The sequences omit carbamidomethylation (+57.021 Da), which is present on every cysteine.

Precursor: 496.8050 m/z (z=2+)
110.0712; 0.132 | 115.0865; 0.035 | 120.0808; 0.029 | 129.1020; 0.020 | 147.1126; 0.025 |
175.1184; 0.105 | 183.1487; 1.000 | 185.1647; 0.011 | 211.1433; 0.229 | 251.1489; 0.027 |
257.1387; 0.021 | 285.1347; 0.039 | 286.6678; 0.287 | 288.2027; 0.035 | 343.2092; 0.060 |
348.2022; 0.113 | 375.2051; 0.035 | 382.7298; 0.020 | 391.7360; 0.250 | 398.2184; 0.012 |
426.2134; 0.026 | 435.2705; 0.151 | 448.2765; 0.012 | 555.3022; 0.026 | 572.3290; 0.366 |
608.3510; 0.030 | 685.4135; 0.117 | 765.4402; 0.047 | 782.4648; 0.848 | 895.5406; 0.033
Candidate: PLPLHFLR (prob. 99%)
Modifications: none; Calculated monoisotopic mass: 991.5967 Da; Error: -1.3 ppm; Observed mass: 991.595 Da; Order not shown by the fragments: none
Interpreted peaks:
ion	m/z
y1	175.1184
y2	288.2027
y3	435.2705
y4	572.3290
y4++	286.6678
y5	685.4135
y5++	343.2092
y6	782.4648
y6++	391.7360
y7	895.5406
y7++	448.2765
b2	211.1433
y4-NH3	555.3022
y6-NH3	765.4402
a2	183.1487
int. LH	251.1489
int. HF-CO	257.1387
int. HF	285.1347
int. PLH	348.2022
int. LHF	398.2184
int. PLHFL	608.3510
imm. H	110.0712
imm. F	120.0808

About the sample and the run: Sample species: Homo sapiens. Sample conditions: run type: fraction series; strain: HCCLM3; material: cells; health: hepatocellular carcinoma; method: Q Exactive, data-dependent LC-MS/MS. Fragmentation | HCD.